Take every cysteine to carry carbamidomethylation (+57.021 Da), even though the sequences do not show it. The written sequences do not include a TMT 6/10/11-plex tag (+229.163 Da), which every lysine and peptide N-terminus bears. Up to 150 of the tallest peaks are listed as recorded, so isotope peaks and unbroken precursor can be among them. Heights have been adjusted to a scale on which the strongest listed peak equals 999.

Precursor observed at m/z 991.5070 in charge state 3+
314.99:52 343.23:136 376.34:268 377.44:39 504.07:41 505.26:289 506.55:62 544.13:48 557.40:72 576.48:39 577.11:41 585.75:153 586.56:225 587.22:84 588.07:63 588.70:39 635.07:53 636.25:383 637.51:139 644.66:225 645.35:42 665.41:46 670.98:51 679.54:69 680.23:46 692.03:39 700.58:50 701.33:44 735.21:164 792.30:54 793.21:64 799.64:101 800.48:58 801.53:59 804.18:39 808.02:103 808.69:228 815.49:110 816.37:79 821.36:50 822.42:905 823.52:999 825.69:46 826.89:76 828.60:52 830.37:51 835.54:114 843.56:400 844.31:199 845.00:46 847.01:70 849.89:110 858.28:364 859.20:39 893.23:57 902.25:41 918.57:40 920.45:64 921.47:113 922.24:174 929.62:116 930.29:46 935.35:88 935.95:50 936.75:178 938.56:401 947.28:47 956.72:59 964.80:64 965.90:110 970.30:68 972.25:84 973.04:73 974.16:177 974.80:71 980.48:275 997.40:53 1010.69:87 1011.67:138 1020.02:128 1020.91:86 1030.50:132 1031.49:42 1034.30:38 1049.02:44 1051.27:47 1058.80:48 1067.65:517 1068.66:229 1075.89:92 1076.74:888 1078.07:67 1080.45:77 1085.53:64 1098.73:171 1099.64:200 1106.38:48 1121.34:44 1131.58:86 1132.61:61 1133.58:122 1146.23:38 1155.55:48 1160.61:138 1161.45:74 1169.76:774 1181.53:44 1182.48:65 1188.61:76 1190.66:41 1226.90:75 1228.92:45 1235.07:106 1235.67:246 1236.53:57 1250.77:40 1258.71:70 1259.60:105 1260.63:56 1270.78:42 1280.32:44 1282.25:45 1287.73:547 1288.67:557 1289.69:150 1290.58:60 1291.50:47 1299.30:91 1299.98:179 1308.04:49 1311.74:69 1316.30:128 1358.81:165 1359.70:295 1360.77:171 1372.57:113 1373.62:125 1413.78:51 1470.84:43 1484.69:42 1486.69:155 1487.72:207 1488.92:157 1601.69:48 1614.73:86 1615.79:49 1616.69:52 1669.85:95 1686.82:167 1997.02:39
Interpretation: LPFLDSQTGVAQNNCYIWMEK [secure, 99%]
Molecular formula: C128[13C]8H208N30[15N]2O38S2; Mass error: +0.5 ppm; Backbone bonds with an ion: 16 of 20; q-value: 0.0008; Neutral mass: 2971.499 Da
Peaks accounted for:
822.42: y4
1288.67: b10 isotope
1287.73: b10
843.56: y11++
636.25: y3
858.28: b14++
505.26: y2
376.34: y1
644.66: b10++
1358.81: b11
1486.69: y9
343.23: b1
1030.50: b7
921.47: y13++
1372.57: y8
815.49: b5
1235.07: b19++
808.02: y10++
1075.89: b17++
1299.30: b20++
1010.69: b16-H2O++
1131.58: b8
1614.73: y10
587.22: b3
972.25: y14++
1188.61: b9
1132.61: b8 isotope
700.58: b4
1615.79: y10 isotope
1031.49: b7 isotope
377.44: y1 isotope

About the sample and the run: Derived from Homo sapiens. Recorded for this sample: material: cell line lysate. Proteins were digested with trypsin. Fragment spectra were generated by CID and measured on Orbitrap Fusion. Fragment m/z values are accurate only to about 0.5.